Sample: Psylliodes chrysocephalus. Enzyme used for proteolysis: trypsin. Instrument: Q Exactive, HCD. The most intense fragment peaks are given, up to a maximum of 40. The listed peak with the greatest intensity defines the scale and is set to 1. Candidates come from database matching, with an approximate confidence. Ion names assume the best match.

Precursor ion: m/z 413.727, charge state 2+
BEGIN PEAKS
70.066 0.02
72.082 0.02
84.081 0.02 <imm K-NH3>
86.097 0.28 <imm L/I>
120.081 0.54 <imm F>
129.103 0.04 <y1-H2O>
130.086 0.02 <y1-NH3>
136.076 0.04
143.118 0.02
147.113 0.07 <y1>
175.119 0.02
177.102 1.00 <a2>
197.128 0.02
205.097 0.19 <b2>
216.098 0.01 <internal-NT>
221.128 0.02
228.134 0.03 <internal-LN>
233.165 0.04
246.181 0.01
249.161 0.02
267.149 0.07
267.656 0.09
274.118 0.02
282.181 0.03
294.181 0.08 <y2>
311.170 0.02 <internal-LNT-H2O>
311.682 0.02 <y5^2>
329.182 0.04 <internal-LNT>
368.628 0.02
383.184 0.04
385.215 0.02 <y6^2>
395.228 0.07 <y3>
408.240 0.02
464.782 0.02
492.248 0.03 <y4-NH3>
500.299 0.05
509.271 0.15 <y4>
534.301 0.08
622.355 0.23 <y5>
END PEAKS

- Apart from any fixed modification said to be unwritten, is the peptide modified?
  No modification to report.

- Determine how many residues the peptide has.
  The peptide has 7 residues.

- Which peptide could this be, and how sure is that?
  GFLNTFK
Assignment confidence: firm
Could also be: none

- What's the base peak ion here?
  That peak, m/z 177.102, is a2: the first 2 residues (GF), charge 1+, minus CO.

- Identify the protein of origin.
  NIF3-like protein 1 (PSYICH_LOCUS12375, A0A9P0GGH0), residues 269 to 275.